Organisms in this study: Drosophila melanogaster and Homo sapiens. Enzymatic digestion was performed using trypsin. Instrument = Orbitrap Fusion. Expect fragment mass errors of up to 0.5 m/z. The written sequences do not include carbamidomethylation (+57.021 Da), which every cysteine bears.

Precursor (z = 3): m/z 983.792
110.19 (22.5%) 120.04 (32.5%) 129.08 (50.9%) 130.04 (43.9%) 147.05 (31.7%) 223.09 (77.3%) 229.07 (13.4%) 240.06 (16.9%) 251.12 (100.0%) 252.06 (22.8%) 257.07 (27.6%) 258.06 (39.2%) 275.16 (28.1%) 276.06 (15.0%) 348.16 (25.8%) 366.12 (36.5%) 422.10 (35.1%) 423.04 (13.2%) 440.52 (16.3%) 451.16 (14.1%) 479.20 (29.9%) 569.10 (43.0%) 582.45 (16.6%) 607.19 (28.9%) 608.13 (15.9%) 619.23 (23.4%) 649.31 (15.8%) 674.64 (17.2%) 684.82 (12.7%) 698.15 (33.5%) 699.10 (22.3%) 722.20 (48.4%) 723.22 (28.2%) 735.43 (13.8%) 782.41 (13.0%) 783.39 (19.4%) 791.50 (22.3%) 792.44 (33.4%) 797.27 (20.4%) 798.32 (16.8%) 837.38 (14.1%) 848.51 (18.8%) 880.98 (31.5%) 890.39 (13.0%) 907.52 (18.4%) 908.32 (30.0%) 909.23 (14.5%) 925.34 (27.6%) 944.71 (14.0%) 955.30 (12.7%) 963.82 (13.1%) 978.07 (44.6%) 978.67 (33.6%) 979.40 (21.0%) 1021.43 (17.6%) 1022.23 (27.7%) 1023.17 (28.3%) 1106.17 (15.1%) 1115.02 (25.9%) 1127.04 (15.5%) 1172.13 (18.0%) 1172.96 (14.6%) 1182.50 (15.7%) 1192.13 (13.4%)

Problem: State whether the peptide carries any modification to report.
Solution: Nope.

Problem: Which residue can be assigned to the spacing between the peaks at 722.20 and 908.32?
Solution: They sit 186.12 apart, and that matches tryptophan (W) (residue mass 186.08).

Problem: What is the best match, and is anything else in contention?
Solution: HLDLQDWNNTENTADEQKVEFFQK
How sure: almost certain
Other candidates: none close

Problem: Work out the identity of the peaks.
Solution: y1 at 147.05, y2 at 275.16, y3 at 422.10, y4 at 569.10, y5 at 698.15, y6 at 797.27, y7 at 925.34, y9 at 1182.50, y10^2 at 649.31, y11^2 at 684.82, y12^2 at 735.43, y13^2 at 792.44, y15^2 at 907.52, y17^2 at 1021.43, y19^2 at 1172.13, b2 at 251.12, b3 at 366.12, b4 at 479.20, b4^2 at 240.06, b5 at 607.19, b6 at 722.20, b7 at 908.32, b8 at 1022.23, b10^2 at 619.23, b13^2 at 791.50, y1-18 at 129.08, y2-18 at 257.07, b7-18 at 890.39, b13-18^2 at 782.41, a2 at 223.09, a4 at 451.16, prec-18^3 at 978.07, imm(F) at 120.04, y3 M+1 at 423.04, b6 M+1 at 723.22, b7 M+1 at 909.23

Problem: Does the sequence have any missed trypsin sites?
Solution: Cleavage was missed after K18, for a total of 1.

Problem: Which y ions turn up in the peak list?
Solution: y1, y2, y3, y4, y5, y6, y7, y9, y10, y11, y12, y13, y15, y17 and y19.

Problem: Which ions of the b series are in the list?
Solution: b2, b3, b4, b5, b6, b7, b8, b10 and b13.